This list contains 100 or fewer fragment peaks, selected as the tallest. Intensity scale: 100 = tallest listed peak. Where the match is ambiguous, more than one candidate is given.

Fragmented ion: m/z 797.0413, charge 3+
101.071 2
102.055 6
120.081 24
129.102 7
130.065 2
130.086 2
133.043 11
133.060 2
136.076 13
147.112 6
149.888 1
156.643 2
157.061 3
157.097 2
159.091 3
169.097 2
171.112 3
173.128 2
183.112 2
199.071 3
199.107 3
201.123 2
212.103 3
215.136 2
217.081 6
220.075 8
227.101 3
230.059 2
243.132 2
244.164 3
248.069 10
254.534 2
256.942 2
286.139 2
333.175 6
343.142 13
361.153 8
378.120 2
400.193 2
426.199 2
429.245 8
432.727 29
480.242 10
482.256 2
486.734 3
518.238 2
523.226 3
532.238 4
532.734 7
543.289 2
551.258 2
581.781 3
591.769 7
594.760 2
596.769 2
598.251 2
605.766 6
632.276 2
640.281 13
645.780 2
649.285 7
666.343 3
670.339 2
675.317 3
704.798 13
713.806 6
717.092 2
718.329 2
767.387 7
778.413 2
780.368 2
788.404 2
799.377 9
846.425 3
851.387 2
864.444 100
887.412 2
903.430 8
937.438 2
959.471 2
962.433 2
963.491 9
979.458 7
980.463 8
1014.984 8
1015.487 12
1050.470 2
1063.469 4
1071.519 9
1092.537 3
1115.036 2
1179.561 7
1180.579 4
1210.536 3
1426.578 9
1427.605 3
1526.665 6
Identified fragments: 102.055 immonium E, 120.081 immonium F, 129.102 y1-H2O, 130.065 y2-NH3++, 130.086 y1-NH3, 133.043 a1, 147.112 y1, 171.112 PT-CO internal, 173.128 SI-CO internal, 183.112 SI-H2O internal, 199.071 SE-H2O internal, 199.107 PT internal, 201.123 SI internal, 217.081 SE internal, 220.075 a2, 230.059 b2-H2O, 248.069 b2, 286.139 PTS internal, 333.175 y3, 343.142 b3-H2O, 361.153 b3, 432.727 y8++, 480.242 y4, 482.256 y9++, 523.226 b9-H2O++, 532.238 b9++, 581.781 y11-NH3++, 596.769 b10-H2O++, 605.766 b10++, 640.281 b11-H2O++, 649.285 b11++, 666.343 y6, 675.317 b6, 704.798 b12-H2O++, 713.806 b12++, 767.387 y7, 788.404 b7, 846.425 y8-H2O, 864.444 y8, 903.430 b8, 979.458 y17++, 1014.984 y18++, 1015.487 y18++ isotope, 1063.469 b9, 1071.519 y19++, 1092.537 y10, 1115.036 y20++, 1210.536 b10, 1426.578 b12
Interpretation: C[Carbamidomethyl]SIASRIDC[Carbamidomethyl]FSEVPTSVFGEK (very strong, 99%)
Modified residues: carbamidomethylation on C1 and carbamidomethylation on C9; Theoretical neutral mass: 2388.1090 Da; Error: -2.9 ppm; Explained intensity: 72%; Backbone bonds with an ion: 17 of 20; Observed mass: 2388.102 Da; Order not shown by the fragments: S5-R6, S16-V17, G19-E20

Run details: This one is from Homo sapiens. Sample details: material: colorectal tissue, microdissected cells (FFPE); clinical group: normal mucosa. Digestion protease: trypsin. Fragmentation | HCD.